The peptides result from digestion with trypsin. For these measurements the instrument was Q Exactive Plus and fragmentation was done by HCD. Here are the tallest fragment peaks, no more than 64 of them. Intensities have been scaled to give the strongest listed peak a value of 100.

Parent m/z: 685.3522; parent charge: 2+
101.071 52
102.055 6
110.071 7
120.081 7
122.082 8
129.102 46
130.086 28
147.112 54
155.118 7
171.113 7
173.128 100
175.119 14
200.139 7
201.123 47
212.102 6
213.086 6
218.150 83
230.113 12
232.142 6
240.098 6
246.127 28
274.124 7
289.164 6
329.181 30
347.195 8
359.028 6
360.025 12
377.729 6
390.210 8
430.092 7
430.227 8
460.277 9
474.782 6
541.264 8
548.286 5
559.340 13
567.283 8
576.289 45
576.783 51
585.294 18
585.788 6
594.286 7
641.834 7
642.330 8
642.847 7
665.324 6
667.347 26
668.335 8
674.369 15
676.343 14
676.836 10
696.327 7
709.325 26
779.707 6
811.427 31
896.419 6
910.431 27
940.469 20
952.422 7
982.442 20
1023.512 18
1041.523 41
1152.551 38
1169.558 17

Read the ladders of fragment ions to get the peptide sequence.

At charge 2+, a precursor m/z of 685.3522 gives a neutral mass of 1368.690 Da.

From the C-terminus, the y series, with water plus one proton (19.018) as its origin:
y1 147.112: +128.094 = K
y2 218.150: +71.038 = A
y3 347.195: +129.045 = E
y4 460.277: +113.082 = L/I
y5 559.340: +99.063 = V
y6 674.369: +115.029 = D
y7 811.427: +137.058 = H
y8 940.469: +129.042 = E
y9 1041.523: +101.054 = T
Delta (MH+ - last y): 328.17 = unidentified residues

b ladder as read from the N-terminus, with a proton (1.007) as the base:
b2 201.123: +200.116 = a gap that fits L/I + S, or T + V (order open)
b3 329.181: +128.058 = Q
b4 430.227: +101.046 = T
b6 696.327: +266.100 = a gap that fits E + H (order open)
b8 910.431: +214.104 = a gap that fits D + V (order open)
b9 1023.512: +113.081 = L/I
b10 1152.551: +129.039 = E
Remaining mass between the last b ion and MH+ - H2O: 199.14 = a gap that fits A + K (order open)

Combined: [gap 200.116]QTEHDVLEAK. These steps give only the mass of each gap. Any L could be I.

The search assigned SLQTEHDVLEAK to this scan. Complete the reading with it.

- SL: calculated 200.116, observed 200.116
The whole peptide comes to 1368.689 Da, against 1368.690 measured.

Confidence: very strong
Peaks accounted for: a2 = 173.128, y2 = 218.150, y1 = 147.112, immonium Q = 101.071, b10++ = 576.783, b2 = 201.123, y1-H2O = 129.102, y10-H2O++ = 576.289, y9 = 1041.523, b10 = 1152.551, y7 = 811.427, b3 = 329.181, y1-NH3 = 130.086, b8 = 910.431, y8 = 940.469, y10++ = 585.294, b9 = 1023.512, y10 = 1169.558, y6 = 674.369, precursor-H2O++ = 676.343, y5 = 559.340, int. QT = 230.113, precursor-NH3++ = 676.836, y4 = 460.277, y3 = 347.195, b5-H2O = 541.264, a6 = 668.335, y11++ M+1 = 642.330, b4 = 430.227, immonium H = 110.071, y2-H2O = 200.139, b6 = 696.327, y11++ = 641.834, int. QT-H2O = 212.102, immonium E = 102.055